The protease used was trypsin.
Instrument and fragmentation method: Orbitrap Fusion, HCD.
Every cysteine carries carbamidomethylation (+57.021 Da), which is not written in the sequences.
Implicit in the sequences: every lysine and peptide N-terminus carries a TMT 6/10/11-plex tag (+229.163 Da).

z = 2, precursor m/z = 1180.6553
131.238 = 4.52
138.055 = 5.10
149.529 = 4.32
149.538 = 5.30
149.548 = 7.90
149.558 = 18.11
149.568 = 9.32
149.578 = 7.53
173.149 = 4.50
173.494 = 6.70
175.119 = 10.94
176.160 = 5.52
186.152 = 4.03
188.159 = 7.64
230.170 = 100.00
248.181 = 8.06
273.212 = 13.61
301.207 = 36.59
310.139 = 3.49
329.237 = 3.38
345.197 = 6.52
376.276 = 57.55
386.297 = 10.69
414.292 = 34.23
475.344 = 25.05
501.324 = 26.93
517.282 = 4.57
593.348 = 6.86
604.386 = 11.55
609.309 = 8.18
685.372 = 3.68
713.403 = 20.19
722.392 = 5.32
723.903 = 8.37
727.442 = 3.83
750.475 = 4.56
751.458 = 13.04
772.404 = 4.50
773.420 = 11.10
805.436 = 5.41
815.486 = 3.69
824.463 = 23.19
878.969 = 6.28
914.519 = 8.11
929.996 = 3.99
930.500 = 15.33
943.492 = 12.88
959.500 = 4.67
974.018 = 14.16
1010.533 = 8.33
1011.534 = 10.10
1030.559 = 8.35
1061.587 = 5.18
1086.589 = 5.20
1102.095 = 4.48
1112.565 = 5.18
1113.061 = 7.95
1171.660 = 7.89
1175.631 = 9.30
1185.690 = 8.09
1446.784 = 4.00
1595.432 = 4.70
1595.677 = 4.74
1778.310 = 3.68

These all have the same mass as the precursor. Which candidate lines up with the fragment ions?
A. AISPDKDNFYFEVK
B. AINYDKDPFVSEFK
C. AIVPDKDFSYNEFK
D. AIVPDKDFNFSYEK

A, i.e. AISPDKDNFYFEVK. Matched b and y fragment ions: 21 for A, 5 for B, 5 for C and 5 for D.

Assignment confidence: very strong, 99%
Fragment annotation: 230.17 = whole tag; 273.21 = a1; 301.21 = b1; 376.28 = y1; 386.30 = a2; 414.29 = b2; 475.34 = y2; 501.32 = b3; 593.35 = b7^2+; 604.39 = y3; 685.37 = int PDKD; 713.40 = b5; 723.90 = b9^2+; 751.46 = y4; 805.44 = b10^2+; 824.46 = y9^2+; 878.97 = b11^2+; 914.52 = y5; 930.50 = y11^2+; 943.49 = b12^2+; 974.02 = y12^2+; 1030.56 = y13^2+; 1061.59 = y6; 1171.66 = prec-18^2+; 1175.63 = y7; 1185.69 = b7